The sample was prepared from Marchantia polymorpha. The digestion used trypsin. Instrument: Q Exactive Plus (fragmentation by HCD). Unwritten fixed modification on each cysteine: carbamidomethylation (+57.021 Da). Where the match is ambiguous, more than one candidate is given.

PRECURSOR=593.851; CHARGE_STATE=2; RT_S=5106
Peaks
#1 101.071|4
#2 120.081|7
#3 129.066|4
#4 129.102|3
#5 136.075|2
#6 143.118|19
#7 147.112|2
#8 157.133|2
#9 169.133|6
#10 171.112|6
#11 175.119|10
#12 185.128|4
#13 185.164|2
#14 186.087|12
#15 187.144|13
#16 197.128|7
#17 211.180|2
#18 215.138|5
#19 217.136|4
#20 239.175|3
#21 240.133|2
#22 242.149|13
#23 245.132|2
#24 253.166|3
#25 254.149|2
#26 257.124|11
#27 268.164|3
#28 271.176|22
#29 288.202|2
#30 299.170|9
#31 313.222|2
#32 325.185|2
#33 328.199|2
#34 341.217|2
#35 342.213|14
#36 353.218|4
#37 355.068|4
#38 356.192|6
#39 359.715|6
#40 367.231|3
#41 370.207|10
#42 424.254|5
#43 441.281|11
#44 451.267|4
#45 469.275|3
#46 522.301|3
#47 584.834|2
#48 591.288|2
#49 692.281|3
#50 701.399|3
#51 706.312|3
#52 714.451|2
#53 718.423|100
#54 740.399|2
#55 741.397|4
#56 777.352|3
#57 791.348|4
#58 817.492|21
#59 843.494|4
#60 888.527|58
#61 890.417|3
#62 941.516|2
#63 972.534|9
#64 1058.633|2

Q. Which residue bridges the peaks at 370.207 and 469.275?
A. The residue mass of valine (V) is 99.068, which matches the gap of 99.068.

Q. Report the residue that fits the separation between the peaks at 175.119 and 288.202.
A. The two peaks differ by 113.083; this matches leucine or isoleucine (L/I), residue mass 113.084.

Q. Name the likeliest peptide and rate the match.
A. GAGIAVPVFSLR
Probability: 0.99

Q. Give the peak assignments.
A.
  101.071 a2
  120.081 Imm-F
  129.066 b2
  143.118 internal GI-CO
  157.133 internal IA-CO
  169.133 internal VP-CO
  171.112 internal GI
  175.119 y1
  185.128 internal IA
  186.087 b3
  197.128 internal VP
  242.149 internal AGI
  268.164 internal AVP
  271.176 y2-NH3
  288.202 y2
  299.170 b4
  341.217 internal GIAV
  342.213 a5
  359.715 y6++
  367.231 internal AVPV
  370.207 b5
  441.281 a6
  451.267 b6-H2O
  469.275 b6
  522.301 y4
  701.399 y6-NH3
  718.423 y6
  817.492 y7
  888.527 y8
  1058.633 y10

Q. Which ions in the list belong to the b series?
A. b2, b3, b4, b5 and b6.

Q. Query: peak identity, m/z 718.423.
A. Ion: y6. m/z: 718.423. Corresponds to the last 6 residues (PVFSLR), charge 1+.